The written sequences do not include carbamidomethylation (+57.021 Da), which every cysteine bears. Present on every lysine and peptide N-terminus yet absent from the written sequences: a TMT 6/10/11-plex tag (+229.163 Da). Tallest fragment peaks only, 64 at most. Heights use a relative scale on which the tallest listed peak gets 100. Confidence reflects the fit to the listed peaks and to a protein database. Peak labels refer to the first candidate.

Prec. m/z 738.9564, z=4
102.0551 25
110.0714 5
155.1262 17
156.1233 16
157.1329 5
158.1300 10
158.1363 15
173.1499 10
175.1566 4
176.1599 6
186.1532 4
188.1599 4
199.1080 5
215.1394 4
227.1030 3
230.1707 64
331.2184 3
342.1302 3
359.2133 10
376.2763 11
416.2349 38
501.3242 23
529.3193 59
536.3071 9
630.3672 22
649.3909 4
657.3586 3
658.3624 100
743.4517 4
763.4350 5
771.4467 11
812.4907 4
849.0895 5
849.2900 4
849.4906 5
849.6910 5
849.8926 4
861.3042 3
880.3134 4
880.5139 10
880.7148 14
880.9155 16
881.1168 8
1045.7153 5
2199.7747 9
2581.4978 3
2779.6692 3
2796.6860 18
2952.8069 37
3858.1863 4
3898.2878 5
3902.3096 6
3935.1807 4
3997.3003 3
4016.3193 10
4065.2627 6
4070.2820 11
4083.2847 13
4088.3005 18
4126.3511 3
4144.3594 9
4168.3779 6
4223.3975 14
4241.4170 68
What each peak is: y1 +K = 376.2763, y5 = 1045.7153, p = 2952.8069, immonium E = 102.0551, immonium H = 110.0714, tag ion = 230.1707
Potential peptides:
1. VASLTLHNKELQDKLQAK | possible

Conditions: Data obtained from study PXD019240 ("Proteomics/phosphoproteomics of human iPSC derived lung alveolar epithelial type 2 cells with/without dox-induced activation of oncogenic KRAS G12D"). The sample analysed here came from Homo sapiens. Digested with trypsin. Acquisition instrument: Q Exactive HF-X. Note that fragments of known charge are reported as if singly charged.